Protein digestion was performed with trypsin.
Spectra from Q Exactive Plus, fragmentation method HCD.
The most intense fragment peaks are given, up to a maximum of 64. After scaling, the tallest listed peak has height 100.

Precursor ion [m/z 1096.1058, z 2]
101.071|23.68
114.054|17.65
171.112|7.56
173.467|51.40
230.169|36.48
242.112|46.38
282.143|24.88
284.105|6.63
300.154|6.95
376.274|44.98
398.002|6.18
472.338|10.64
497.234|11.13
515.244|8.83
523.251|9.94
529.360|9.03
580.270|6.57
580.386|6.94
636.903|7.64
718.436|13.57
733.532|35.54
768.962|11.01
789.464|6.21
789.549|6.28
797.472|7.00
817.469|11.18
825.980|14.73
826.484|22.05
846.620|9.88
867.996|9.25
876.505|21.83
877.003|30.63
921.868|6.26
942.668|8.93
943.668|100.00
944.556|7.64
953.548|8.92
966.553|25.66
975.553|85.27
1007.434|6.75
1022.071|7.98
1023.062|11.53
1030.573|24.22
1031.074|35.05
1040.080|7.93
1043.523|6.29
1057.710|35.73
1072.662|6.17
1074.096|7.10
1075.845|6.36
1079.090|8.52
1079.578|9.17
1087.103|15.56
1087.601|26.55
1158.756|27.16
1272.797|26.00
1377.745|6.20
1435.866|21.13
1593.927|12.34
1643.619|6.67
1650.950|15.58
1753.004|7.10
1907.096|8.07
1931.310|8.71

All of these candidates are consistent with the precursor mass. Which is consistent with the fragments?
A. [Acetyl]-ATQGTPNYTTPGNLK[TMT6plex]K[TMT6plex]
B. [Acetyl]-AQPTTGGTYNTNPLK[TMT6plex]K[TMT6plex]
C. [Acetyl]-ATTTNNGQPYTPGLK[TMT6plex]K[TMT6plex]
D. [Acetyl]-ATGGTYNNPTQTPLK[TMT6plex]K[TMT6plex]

It's B: [Acetyl]-AQPTTGGTYNTNPLK[TMT6plex]K[TMT6plex]. A count of matched b and y ions gives 6 for A, 18 for B, 4 for C and 5 for D.

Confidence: confident
Matched peaks: y(1) 376.274 | y(2) 733.532 | y(3) 846.620 | y(4) 943.668 | y(5) 1057.710 | y(6) 1158.756 | y(7) 1272.797 | y(8) 1435.866 | y(8)^2 718.436 | y(9)^2 768.962 | y(10) 1593.927 | y(10)^2 797.472 | y(11) 1650.950 | y(11)^2 825.980 | y(12)^2 876.505 | y(14)^2 975.553 | b(1) 114.054 | b(2) 242.112 | y(11)-NH3^2 817.469 | y(12)-NH3^2 867.996 | y(14)-H2O^2 966.553 | y(15)-H2O^2 1030.573 | y(15)-NH3^2 1031.074 | b(5)-H2O 523.251 | b(6)-H2O 580.270 | precursor-H2O^2 1087.103 | precursor-NH3^2 1087.601 | internal PTT-H2O 282.143 | internal PTT 300.154 | internal PTTGGT 515.244 | Q immonium 101.071 | whole tag 230.169 | y(11)^2 13C 826.484 | y(12)^2 13C 877.003